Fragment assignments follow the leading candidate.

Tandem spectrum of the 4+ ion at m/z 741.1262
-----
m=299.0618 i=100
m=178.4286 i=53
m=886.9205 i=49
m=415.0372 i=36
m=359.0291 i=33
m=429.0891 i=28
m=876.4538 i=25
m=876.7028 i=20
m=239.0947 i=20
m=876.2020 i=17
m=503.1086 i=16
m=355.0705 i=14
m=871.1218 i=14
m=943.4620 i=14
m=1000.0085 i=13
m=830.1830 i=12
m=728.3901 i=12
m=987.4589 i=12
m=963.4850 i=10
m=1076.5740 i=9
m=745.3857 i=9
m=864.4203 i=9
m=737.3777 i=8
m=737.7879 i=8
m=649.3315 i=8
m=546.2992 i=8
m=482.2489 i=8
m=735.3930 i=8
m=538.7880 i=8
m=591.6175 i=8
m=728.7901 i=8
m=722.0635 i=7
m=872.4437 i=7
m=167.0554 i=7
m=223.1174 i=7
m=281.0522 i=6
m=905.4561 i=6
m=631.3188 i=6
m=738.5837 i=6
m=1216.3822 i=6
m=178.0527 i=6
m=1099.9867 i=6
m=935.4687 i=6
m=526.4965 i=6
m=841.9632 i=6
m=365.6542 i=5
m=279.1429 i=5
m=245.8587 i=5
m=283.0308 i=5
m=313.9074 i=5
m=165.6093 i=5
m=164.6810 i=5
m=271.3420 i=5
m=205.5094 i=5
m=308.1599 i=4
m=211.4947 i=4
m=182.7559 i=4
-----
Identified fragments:
* 987.4589 = y9
* 886.9205 = y16(2+)
* 591.6175 = y16(3+)
* 943.4620 = y17(2+) +L
* 1000.0085 = y18(2+) +L
* 649.3315 = b7
* 864.4203 = b9 +SQ
* 963.4850 = b10 +V
* 482.2489 = b10(2+)
* 1076.5740 = b11 +L
* 538.7880 = b11(2+)
* 631.3188 = b7-H2O
Rank 1: GGKYAATSQVLLPSKDVMQGTDEHVVCK (60%); alternatively something else (40%)
Measured neutral mass: 2960.476 Da

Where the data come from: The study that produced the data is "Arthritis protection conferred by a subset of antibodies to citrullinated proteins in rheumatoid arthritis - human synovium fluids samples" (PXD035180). The sample material stems from Homo sapiens. Immunoprecipitated proteins in 2 M urea, reduced with DTT, alkylated with iodoacetamide, digested with LysC then trypsin, C18 desalted. Label-free nanoLC 80 min gradient on Orbitrap Fusion Lumos. Sample details: material: synovial fluid, immunoprecipitated; clinical group: rheumatoid arthritis. The digesting enzyme was trypsin. Instrument: Orbitrap Fusion Lumos, HCD.